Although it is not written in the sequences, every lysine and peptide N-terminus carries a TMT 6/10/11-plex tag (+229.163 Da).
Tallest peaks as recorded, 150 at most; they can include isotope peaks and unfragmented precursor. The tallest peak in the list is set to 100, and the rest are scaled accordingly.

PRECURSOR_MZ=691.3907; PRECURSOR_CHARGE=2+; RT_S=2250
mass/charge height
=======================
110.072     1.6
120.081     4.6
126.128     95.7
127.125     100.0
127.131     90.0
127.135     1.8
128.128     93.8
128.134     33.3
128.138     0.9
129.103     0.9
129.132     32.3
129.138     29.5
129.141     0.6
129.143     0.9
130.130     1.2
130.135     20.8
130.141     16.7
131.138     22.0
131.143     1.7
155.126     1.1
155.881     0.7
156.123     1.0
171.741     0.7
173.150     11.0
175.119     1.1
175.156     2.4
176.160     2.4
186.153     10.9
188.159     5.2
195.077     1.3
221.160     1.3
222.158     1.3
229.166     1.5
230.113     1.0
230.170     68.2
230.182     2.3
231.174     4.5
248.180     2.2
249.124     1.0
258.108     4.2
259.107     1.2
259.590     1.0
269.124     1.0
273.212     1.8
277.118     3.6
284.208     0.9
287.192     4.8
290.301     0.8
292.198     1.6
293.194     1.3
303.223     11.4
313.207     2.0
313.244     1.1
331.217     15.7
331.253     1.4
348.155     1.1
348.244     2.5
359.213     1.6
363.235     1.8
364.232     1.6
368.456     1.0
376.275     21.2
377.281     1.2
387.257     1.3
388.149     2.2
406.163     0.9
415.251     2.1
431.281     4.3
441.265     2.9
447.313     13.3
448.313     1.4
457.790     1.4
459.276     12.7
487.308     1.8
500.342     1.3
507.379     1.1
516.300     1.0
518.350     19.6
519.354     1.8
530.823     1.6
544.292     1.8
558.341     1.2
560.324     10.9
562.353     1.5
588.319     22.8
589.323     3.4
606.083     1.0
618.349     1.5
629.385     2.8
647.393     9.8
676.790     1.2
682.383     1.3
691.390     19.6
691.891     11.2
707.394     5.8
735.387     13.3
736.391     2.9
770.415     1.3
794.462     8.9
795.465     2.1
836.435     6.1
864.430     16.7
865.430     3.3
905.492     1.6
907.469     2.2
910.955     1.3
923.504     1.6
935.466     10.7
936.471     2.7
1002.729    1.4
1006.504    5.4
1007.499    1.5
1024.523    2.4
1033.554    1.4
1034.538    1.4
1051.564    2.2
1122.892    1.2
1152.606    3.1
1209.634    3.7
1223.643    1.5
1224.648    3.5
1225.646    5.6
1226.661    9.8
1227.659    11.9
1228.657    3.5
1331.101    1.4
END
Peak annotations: 376.275 y1 +K, 447.313 y2 +A, 518.350 y3 +A, 647.393 y4 +E, 794.462 y5 +F, 923.504 y6 +E, 1051.564 y7 +Q, 331.217 b1 +T, 459.276 b2 +Q, 588.319 b3 +E, 735.387 b4 +F, 864.430 b5 +E, 935.466 b6 +A, 1006.504 b7 +A, 500.342 y3-H2O, 629.385 y4-H2O, 905.492 y6-H2O, 1033.554 y7-H2O, 1034.538 y7-NH3, 441.265 b2-H2O, 303.223 a1, 431.281 a2, 560.324 a3, 707.394 a4, 836.435 a5, 907.469 a6, 682.383 parent-H2O++, 691.390 parent++, 230.113 int. QE-CO, 249.124 int. EF-CO, 258.108 int. QE, 259.107 int. EF-H2O, 277.118 int. EF, 348.155 int. FEA, 388.149 int. EFE-H2O, 406.163 int. EFE, 120.081 Imm-F, 230.170 intact tag, 126.128 reporter ion, 127.125 reporter ion, 127.131 reporter ion, 127.135 reporter ion, 128.128 reporter ion, 128.134 reporter ion, 128.138 reporter ion, 129.132 reporter ion, 129.138 reporter ion, 129.141 reporter ion, 129.143 reporter ion, 130.130 reporter ion, 130.135 reporter ion, 130.141 reporter ion, 131.138 reporter ion, 131.143 reporter ion, 231.174 intact tag M+1, 377.281 y1 M+1, 448.313 y2 M+1, 519.354 y3 M+1, 589.323 b3 M+1, 691.891 parent++ M+1, 736.391 b4 M+1, 795.465 y5 M+1, 865.430 b5 M+1, 936.471 b6 M+1, 1007.499 b7 M+1
Peptide call: TQEFEAAK
Match probability: 0.99
Mods: only the fixed ones
Chemical formula: C56[13C]8H102N12[15N]2O19
Error: +1.0 ppm
Share of listed intensity explained: 86%
Protein's organism: Pisum sativum
Precursor neutral mass: 1380.767 Da

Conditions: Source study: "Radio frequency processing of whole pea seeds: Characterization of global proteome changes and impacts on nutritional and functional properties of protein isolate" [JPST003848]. Taxon: Lathyrus oleraceus subsp. oleraceus. Sample conditions: material: seed protein isolate. Enzymatic digestion was performed using trypsin. The fragmentation method was HCD, and the measurements were made on Q Exactive.